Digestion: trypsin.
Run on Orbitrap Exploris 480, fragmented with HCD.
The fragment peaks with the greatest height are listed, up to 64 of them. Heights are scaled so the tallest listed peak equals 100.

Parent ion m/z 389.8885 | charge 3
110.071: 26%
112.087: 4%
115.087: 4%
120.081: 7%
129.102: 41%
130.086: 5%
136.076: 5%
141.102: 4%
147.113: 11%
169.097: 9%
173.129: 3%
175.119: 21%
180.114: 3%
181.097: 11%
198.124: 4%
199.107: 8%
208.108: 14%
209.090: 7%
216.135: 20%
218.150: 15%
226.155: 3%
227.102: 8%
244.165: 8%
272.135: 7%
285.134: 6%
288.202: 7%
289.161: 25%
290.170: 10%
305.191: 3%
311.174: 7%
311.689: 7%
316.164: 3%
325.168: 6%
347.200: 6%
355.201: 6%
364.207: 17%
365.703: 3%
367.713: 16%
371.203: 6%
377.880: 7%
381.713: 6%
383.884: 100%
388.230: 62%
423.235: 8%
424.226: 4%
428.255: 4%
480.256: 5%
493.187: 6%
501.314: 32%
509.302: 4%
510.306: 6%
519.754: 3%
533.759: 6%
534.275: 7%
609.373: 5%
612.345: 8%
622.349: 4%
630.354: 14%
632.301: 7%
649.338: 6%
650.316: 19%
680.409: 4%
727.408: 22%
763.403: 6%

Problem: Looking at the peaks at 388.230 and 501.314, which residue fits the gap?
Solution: That is a gap of 113.084, so it matches leucine or isoleucine (L/I) (residue mass 113.084).

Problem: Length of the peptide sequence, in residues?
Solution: Residue count: 10.

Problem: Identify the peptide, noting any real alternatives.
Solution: QPSKPEIVNR (almost certain, 99%)

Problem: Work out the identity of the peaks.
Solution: 175.119 is y1, 289.161 is y2, 388.230 is y3, 501.314 is y4, 630.354 is y5, 727.408 is y6, 364.207 is y6(2+), 428.255 is y7(2+), 347.200 is y9(3+), 272.135 is y2-17, 371.203 is y3-17, 612.345 is y5-18, 355.201 is y6-18(2+), 208.108 is b2-18, 209.090 is b2-17, 423.235 is b4-18, 650.316 is b6-17, 325.168 is b6-18(2+), 763.403 is b7-17, 381.713 is b7-18(2+), 198.124 is a2, 383.884 is prec-18(3+), 199.107 is int. PE-28, 216.135 is int. SK, 226.155 is int. KP, 227.102 is int. PE, 112.087 is immonium R-17